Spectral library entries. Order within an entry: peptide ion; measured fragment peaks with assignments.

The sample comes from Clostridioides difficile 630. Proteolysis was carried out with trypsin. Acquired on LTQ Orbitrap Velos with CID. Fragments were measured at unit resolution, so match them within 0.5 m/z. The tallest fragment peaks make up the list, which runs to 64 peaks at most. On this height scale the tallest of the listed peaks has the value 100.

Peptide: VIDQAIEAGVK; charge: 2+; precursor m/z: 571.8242
185.12:10 "a2"
213.14:12 "b2"
303.20:3 "y3"
328.22:5 "b3"
374.30:8 "y4"
424.29:4
427.93:5
442.33:4
456.35:6 "b4"
457.40:3
465.88:8 "y9 2+"
469.61:3
470.34:5
479.03:4
484.56:3
486.81:9
499.45:4
503.38:19 "y5"
505.21:3
507.25:3
509.45:3 "b5-H2O"
510.37:4 "b5-NH3"
513.64:4
521.53:3
522.44:6 "y10 2+"
527.38:16 "b5"
528.42:3 "b5 isotope"
535.50:5
536.48:5
539.09:3
543.39:4
544.54:5
549.45:4
550.41:5
551.25:3
553.42:29
554.38:18
555.56:5
556.52:3
559.68:5
560.44:4
561.72:4
562.61:44 "prec-H2O 2+"
563.40:12
616.49:23 "y6"
623.48:4 "b6-NH3"
640.52:10 "b6"
687.50:21 "y7"
690.03:7
697.56:3
701.45:15
738.54:3
739.60:3
769.55:5 "b7"
815.58:12 "y8"
840.56:4 "b8"
859.56:6
913.58:4 "y9-NH3"
930.59:100 "y9"
931.59:8 "y9 isotope"
957.61:4
972.68:3
996.64:10 "b10"
1043.60:3 "y10"
Match confidence: 0.99

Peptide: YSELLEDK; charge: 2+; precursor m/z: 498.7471
178.07:9
223.10:21 "a2"
233.11:7 "b2-H2O"
243.16:3
251.13:24 "b2"
262.16:16 "y2"
330.23:3
362.22:16 "b3-H2O"
373.29:7 "y3-H2O"
380.11:12 "b3"
381.29:2 "b3 isotope"
384.59:3
385.33:3
388.03:11
391.28:20 "y3"
398.47:3
404.93:4
413.94:11
414.97:3
448.46:3
465.35:6 "a4"
474.08:4
475.22:7 "b4-H2O"
476.13:6
477.04:3
480.14:9
481.11:15
481.93:3
483.08:9
484.09:5
485.06:2
486.25:12 "y4-H2O"
487.25:7
489.05:33
489.95:65 "prec-H2O 2+"
490.80:3
491.98:3
504.33:12 "y4"
505.40:2 "y4 isotope"
578.43:3 "a5"
588.40:5 "b5-H2O"
606.40:8 "b5"
607.49:3 "b5 isotope"
617.45:40 "y5"
618.44:8 "y5 isotope"
630.68:2
640.12:4
646.68:2
647.45:5
683.50:3
684.44:3
690.66:4
707.43:2 "a6"
717.45:3 "b6-H2O"
728.46:6 "y6-H2O"
735.45:7 "b6"
736.45:2 "b6 isotope"
746.48:100 "y6"
747.47:23 "y6 isotope"
815.48:4 "y7-H2O"
833.51:39 "y7"
834.48:12 "y7 isotope"
843.49:6
850.47:5 "b7"
Match confidence: 0.99

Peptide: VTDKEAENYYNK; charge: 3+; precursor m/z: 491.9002
173.18:4 "a2"
201.06:7 "b2"
246.12:4
351.14:5
354.83:3
360.19:11
362.21:3
387.33:6
424.25:16 "y3"
425.24:3 "y3 isotope"
426.53:3
435.54:3
439.42:3
443.82:16
444.98:3
448.15:3
455.26:3
456.34:5
462.30:3
463.16:3
471.12:3
472.44:2
473.34:26
474.29:32
475.25:6
477.63:5
478.62:4
479.61:9
480.43:22
482.45:54
483.29:13
511.70:3
525.86:4 "b9 2+"
563.65:3
579.76:5 "y9 2+"
587.34:10 "y4"
588.33:3 "y4 isotope"
597.30:10
614.55:5
615.52:15
621.46:3
622.63:4
628.63:14
629.51:18
630.45:10
637.47:100 "y10 2+"
638.39:3
644.17:3
645.01:4
664.20:3
670.57:3
679.13:12
679.93:7
684.42:3
687.99:82 "y11 2+"
693.01:37
699.94:3
701.34:11 "y5"
702.43:3 "y5 isotope"
728.35:3
739.41:3
763.36:3
773.35:4 "b7"
887.52:4 "b8"
Match confidence: 0.99